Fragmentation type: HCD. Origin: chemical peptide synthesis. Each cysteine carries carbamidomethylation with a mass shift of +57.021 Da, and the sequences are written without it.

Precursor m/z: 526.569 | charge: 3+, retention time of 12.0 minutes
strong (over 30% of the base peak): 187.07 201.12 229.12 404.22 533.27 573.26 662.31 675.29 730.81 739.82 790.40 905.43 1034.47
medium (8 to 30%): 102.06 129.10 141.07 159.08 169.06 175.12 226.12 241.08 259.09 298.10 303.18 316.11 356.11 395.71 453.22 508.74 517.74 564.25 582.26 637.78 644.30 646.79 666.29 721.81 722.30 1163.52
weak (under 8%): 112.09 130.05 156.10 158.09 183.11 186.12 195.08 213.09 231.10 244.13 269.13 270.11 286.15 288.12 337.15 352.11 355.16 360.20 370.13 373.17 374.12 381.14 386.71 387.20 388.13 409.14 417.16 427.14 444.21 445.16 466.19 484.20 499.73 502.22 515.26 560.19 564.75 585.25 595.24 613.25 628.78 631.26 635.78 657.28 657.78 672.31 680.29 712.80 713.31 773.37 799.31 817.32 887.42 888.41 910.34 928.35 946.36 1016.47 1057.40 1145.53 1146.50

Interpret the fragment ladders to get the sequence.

Precursor at m/z 526.569 and 3+, hence neutral mass 1576.685 Da.

y series, reading in from the C-terminus, initial value water plus a proton (19.018):
y1 175.12: +156.10 = R
y2 303.18: +128.06 = Q
y3 404.22: +101.04 = T
y4 533.27: +129.05 = E
y5 662.31: +129.04 = E
y6 790.40: +128.09 = K
y7 905.43: +115.03 = D
y8 1034.47: +129.04 = E
y9 1163.52: +129.05 = E
Last y ion to MH+: 414.17 = a gap of unknown composition

The steps fix <gap 414.17>EEDKEETQR, where a mass stands for residues that they leave open.

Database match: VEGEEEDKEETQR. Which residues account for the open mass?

Gap 414.17 -> VEGE (414.175)
The whole peptide comes to 1576.685 Da, against 1576.685 measured.

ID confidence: very strong
Ion assignments: 175.12 -> y1, 303.18 -> y2, 404.22 -> y3, 533.27 -> y4, 662.31 -> y5, 790.40 -> y6, 395.71 -> y6^2+, 905.43 -> y7, 453.22 -> y7^2+, 1034.47 -> y8, 517.74 -> y8^2+, 1163.52 -> y9, 582.26 -> y9^2+, 646.79 -> y10^2+, 675.29 -> y11^2+, 739.82 -> y12^2+, 229.12 -> b2, 158.09 -> y1-NH3, 387.20 -> y3-NH3, 515.26 -> y4-H2O, 644.30 -> y5-H2O, 773.37 -> y6-NH3, 386.71 -> y6-H2O^2+, 887.42 -> y7-H2O, 888.41 -> y7-NH3, 444.21 -> y7-H2O^2+, 1016.47 -> y8-H2O, 508.74 -> y8-H2O^2+, 573.26 -> y9-H2O^2+, 637.78 -> y10-H2O^2+, 666.29 -> y11-H2O^2+, 730.81 -> y12-H2O^2+, 201.12 -> a2, 159.08 -> internal-EG-CO, 169.06 -> internal-EG-H2O, 187.07 -> internal-EG, 213.09 -> internal-ET-H2O, 231.10 -> internal-ET, 241.08 -> internal-EE-H2O, 244.13 -> internal-DK, 259.09 -> internal-EE, 298.10 -> internal-EGE-H2O, 316.11 -> internal-EGE, 355.16 -> internal-EDK-H2O, 356.11 -> internal-EED-H2O, 370.13 -> internal-EEE-H2O, 373.17 -> internal-EDK, 374.12 -> internal-EED, 388.13 -> internal-EEE, 445.16 -> internal-EGEE, 502.22 -> internal-EEDK, 102.06 -> Imm-E, 112.09 -> Imm-R-NH3